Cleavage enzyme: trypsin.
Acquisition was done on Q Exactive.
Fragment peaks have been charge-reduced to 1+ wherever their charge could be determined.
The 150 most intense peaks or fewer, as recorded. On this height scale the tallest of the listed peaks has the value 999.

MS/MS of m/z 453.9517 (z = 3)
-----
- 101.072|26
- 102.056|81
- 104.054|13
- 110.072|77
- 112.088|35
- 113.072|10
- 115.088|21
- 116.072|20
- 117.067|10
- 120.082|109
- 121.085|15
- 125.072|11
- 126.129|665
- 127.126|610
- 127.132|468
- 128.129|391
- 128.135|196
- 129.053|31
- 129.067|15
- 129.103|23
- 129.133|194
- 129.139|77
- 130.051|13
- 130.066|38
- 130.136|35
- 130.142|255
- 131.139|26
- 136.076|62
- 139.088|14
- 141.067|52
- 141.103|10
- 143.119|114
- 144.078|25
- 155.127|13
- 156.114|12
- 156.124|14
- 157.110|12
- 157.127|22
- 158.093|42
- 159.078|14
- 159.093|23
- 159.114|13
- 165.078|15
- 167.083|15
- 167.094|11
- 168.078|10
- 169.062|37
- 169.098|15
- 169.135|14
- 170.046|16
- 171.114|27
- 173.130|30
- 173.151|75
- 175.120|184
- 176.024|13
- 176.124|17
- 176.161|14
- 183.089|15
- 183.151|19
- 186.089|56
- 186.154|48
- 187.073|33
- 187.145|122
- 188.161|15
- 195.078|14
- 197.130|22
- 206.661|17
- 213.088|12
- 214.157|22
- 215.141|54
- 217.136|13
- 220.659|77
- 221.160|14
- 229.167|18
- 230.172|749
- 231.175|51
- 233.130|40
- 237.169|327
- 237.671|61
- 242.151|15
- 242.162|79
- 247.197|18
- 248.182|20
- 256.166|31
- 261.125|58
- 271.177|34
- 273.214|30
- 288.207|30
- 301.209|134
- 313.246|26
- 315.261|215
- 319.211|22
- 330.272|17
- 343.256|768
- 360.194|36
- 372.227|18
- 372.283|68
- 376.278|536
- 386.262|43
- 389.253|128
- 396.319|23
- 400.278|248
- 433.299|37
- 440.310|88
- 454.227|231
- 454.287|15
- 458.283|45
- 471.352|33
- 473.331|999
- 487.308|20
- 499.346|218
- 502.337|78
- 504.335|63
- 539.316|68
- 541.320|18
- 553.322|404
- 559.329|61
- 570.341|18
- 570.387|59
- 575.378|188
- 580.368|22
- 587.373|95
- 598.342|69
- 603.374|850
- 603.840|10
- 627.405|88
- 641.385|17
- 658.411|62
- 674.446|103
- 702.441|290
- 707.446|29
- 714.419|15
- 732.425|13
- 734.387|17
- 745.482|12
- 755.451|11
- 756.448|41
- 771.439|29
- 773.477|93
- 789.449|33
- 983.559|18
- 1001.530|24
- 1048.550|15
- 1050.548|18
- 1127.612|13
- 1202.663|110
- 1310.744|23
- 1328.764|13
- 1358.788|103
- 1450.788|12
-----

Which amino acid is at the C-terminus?
That is lysine (K).

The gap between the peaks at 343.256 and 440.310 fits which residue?
gap=97.054; residue=proline (P); residue mass=97.053

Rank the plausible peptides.
[TMT6plex]-IPYVANPK[TMT6plex] (confident)

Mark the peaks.
376.278 y1, 473.331 y2, 237.169 y2++, 587.373 y3, 658.411 y4, 343.256 b1, 440.310 b2, 603.374 b3, 702.441 b4, 773.477 b5, 641.385 y4-NH3, 315.261 a1, 575.378 a3, 674.446 a4, 745.482 a5, 143.119 int. VA-CO, 158.093 int. AN-CO, 171.114 int. VA, 186.089 int. AN, 233.130 int. PY-CO, 261.125 int. PY, 360.194 int. PYV, 136.076 imm(Y), 230.172 intact tag, 126.129 reporter ion, 127.126 reporter ion, 127.132 reporter ion, 128.129 reporter ion, 128.135 reporter ion, 129.133 reporter ion, 129.139 reporter ion, 130.136 reporter ion, 130.142 reporter ion, 131.139 reporter ion, 231.175 intact tag M+1, 237.671 y2++ M+1